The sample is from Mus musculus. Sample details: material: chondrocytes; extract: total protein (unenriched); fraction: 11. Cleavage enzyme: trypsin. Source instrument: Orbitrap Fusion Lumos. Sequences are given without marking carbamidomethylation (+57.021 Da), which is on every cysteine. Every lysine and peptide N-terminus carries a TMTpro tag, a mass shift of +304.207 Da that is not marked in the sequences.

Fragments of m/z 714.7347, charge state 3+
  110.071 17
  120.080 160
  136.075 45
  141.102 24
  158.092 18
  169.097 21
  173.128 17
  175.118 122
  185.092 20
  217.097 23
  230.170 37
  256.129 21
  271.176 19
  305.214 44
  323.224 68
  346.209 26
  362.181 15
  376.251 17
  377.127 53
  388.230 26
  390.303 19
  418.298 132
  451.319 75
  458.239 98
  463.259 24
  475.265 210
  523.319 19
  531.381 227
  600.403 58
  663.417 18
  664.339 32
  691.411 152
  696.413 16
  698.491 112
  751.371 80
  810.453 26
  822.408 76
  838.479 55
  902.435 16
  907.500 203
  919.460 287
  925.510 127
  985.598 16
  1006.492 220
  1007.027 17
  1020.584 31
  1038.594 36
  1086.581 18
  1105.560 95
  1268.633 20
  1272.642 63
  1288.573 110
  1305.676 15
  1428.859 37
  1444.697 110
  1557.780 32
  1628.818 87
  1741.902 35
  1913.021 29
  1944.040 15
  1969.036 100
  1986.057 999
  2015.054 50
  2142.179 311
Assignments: 175.118 is y1+ +R, 698.491 is y6+, 985.598 is y9+ +ATD, 376.251 is b1+ +A, 523.319 is b2+ +F, 1444.697 is b11+, 1557.780 is b12+ +I, 1628.818 is b13+ +A, 1741.902 is b14+ +L, 158.092 is y1-NH3+, 271.176 is y2-NH3+, 2142.179 is precursor+, 120.080 is Imm-F, 305.214 is whole tag
Top hit: AFLQGGQEATDIALLLR with a sodium ion in place of a proton (+21.982 Da); the site is not settled, 0.40; something unlisted, 0.60
Measured neutral mass: 2141.182 Da